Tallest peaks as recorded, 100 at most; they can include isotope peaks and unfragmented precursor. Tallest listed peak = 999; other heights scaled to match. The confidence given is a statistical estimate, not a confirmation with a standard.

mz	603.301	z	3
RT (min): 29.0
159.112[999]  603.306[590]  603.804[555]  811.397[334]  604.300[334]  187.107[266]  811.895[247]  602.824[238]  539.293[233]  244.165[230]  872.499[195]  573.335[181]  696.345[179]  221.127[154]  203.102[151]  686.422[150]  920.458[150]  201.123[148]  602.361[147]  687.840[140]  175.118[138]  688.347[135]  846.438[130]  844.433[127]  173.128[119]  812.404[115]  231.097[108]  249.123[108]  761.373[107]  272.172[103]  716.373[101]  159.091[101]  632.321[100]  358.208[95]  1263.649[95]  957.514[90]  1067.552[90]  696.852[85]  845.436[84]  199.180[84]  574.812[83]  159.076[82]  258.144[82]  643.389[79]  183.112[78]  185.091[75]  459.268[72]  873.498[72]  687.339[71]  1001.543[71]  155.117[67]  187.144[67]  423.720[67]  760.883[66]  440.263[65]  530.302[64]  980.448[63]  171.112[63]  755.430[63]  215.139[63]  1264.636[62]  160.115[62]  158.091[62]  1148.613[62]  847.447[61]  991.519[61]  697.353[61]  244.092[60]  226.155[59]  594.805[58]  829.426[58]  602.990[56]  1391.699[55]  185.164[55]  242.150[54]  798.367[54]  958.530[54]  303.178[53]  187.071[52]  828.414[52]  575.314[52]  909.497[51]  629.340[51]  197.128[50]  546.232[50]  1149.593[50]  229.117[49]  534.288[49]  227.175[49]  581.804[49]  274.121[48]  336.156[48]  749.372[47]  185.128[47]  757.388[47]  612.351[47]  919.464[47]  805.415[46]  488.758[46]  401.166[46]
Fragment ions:
244.165	y2
358.208	y3
573.335	y5
686.422	y6
872.499	y7
1001.543	y8
1148.613	y9
574.812	y9(2+)
1263.649	y10
632.321	y10(2+)
1391.699	y11
696.345	y11(2+)
760.883	y12(2+)
811.397	y13(2+)
187.107	b2
226.155	y2-H2O
687.339	y11-H2O(2+)
687.840	y11-NH3(2+)
159.112	a2
159.091	imm(W)
160.115	a2 M+1
575.314	y9(2+) M+1
688.347	y11-NH3(2+) M+1
696.852	y11(2+) M+1
697.353	y11(2+) M+2
811.895	y13(2+) M+1
812.404	y13(2+) M+2
873.498	y7 M+1
Proposed peptides:
1. SVTEQDFEWLSKNPK | 99%
PTMs: none
Molecular formula: C81H122N20O27
Theoretical neutral mass: 1806.8788 Da
Intensity explained: 39%
Likely co-fragmented peptide: TFIQFEPAPR [z=2] - y1 175.118, b2 249.123, y2 272.172, y4 440.263, y6 716.373, y7 844.433, y8 957.514

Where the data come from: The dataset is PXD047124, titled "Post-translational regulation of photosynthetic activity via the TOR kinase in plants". Origin (species): Nicotiana benthamiana. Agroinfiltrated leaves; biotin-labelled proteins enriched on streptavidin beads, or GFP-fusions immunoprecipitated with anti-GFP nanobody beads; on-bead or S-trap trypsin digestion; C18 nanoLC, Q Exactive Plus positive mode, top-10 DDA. Recorded for this sample: material: leaf. Proteolytic enzyme: trypsin. The experiment used HCD for fragmentation.